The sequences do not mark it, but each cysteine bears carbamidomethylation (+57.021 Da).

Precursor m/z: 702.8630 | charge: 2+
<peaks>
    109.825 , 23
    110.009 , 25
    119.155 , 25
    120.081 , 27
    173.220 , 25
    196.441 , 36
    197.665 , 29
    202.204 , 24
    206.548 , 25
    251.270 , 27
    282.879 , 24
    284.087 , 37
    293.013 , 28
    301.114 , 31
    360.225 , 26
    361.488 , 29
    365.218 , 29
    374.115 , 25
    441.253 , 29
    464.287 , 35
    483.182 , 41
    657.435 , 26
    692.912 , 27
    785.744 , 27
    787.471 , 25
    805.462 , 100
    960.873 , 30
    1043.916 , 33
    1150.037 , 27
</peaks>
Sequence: EAGQDVPMIVFAK
Probability: 90%
Formula: C63H101N15O19S | Theoretical neutral mass: 1403.7119 Da | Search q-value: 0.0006 | From protein: Uroporphyrinogen decarboxylase (UROD, A0A671WWX7) | Location: 265-277 | Taxon: Sparus aurata | Stretches of unproven order: E1-V6, P7-I9, F11-K13
Peak identities:
y3 365.218
y4 464.287
y7 805.462
b5-H2O 483.182
internal-GQD 301.114
internal-IVF 360.225
internal-VPMI 441.253
immonium F 120.081

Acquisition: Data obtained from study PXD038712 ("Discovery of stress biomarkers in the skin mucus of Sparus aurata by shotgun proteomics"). The sample was taken from Sparus aurata. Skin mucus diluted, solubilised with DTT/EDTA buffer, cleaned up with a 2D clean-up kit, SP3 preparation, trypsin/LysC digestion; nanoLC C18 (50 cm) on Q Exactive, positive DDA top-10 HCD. Sample details: material: skin mucus; treatment: hypoxia. Enzymatic digestion was performed using trypsin. Acquisition was done on Q Exactive.